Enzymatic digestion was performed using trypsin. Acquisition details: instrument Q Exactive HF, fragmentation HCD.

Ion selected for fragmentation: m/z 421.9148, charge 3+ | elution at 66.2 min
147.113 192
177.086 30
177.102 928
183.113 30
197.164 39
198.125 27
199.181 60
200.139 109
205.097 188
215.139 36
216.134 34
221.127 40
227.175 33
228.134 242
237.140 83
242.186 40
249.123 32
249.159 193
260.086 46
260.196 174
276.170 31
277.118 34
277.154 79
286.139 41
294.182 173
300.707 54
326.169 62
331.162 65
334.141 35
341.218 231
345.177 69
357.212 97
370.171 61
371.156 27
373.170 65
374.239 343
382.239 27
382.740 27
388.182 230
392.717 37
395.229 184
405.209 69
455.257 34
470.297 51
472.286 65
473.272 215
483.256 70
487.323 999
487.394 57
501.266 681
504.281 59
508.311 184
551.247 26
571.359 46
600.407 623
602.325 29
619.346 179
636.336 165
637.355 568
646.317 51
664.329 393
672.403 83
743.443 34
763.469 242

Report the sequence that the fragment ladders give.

The neutral mass is 1262.723 Da for the 3+ precursor at m/z 421.9148.

y series, reading in from the C-terminus, initial value water plus a proton (19.018):
y1 147.113: +128.095 = K
y2 260.196: +113.083 = L/I
y3 374.239: +114.043 = N
y4 487.323: +113.084 = L/I
y5 600.407: +113.084 = L/I
y6 763.469: +163.062 = Y
Subtracting the last y ion from MH+: 500.26 = an unread stretch

Start at 1.007 (a proton) and follow the b series from the N-terminus:
b2 216.134: +215.127 = maybe K + S; order not shown
b3 331.162: +115.028 = D
b4 388.182: +57.020 = G
b5 501.266: +113.084 = L/I
b6 664.329: +163.063 = Y

That gives {215.127}DGLYLLNLK; these steps do not settle the rest. L stands for leucine or isoleucine, which have the same mass.

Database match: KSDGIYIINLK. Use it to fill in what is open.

The gap of 215.127 is KS, calculated 215.127.
The whole peptide comes to 1262.723 Da, against 1262.723 measured.

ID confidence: 99%
Fragment ions: 147.113 = y1; 260.196 = y2; 374.239 = y3; 487.323 = y4; 600.407 = y5; 300.707 = y5(2+); 763.469 = y6; 382.239 = y6(2+); 216.134 = b2; 331.162 = b3; 388.182 = b4; 501.266 = b5; 664.329 = b6; 242.186 = y2-H2O; 357.212 = y3-NH3; 470.297 = y4-NH3; 198.125 = b2-H2O; 370.171 = b4-H2O; 371.156 = b4-NH3; 483.256 = b5-H2O; 646.317 = b6-H2O; 473.272 = a5; 636.336 = a6; 199.181 = internal II-CO; 200.139 = internal IN-CO; 227.175 = internal II; 228.134 = internal IN; 249.159 = internal IY-CO; 260.086 = internal SDG; 277.154 = internal IY; 286.139 = internal DGI; 341.218 = internal IIN; 373.170 = internal SDGI; 504.281 = internal YIIN